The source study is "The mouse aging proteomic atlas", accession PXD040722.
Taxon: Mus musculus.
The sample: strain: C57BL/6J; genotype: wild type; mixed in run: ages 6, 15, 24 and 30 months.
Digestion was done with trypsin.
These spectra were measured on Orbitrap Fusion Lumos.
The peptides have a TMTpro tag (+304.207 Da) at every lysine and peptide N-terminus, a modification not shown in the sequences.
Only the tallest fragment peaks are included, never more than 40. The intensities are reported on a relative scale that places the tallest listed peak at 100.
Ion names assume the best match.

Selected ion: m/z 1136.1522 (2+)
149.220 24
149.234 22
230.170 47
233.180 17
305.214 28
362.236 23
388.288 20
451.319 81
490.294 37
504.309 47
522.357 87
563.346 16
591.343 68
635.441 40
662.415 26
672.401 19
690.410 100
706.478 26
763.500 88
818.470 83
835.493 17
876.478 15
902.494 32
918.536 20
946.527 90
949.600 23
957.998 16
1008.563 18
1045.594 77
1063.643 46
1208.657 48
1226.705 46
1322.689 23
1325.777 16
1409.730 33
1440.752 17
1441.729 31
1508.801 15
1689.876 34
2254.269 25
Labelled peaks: 451.32 [y1 +K], 522.36 [y2 +A], 635.44 [y3 +L], 706.48 [y4 +A], 763.50 [y5 +G], 949.60 [y7 +SV], 1063.64 [y8 +N], 1226.71 [y9 +Y], 1325.78 [y10 +V], 362.24 [b1 +G], 490.29 [b2 +Q], 591.34 [b3 +T], 690.41 [b4 +V], 818.47 [b5 +Q], 946.53 [b6 +Q], 1045.59 [b7 +V], 1208.66 [b8 +Y], 1322.69 [b9 +N], 1409.73 [b10 +S], 1508.80 [b11 +V], 672.40 [b4-H2O], 563.35 [a3], 662.42 [a4], 918.54 [a6], 305.21 [intact tag]
Call: GQTVQQVYNSVGALAK (99%)
Modifications: only the fixed ones; Elemental formula: C88[13C]14H169N23[15N]4O30; Calculated monoisotopic mass: 2270.2880 Da; Explained intensity: 75%; Bonds covered: 15 of 15; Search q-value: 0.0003; Residues whose order the peaks leave open: none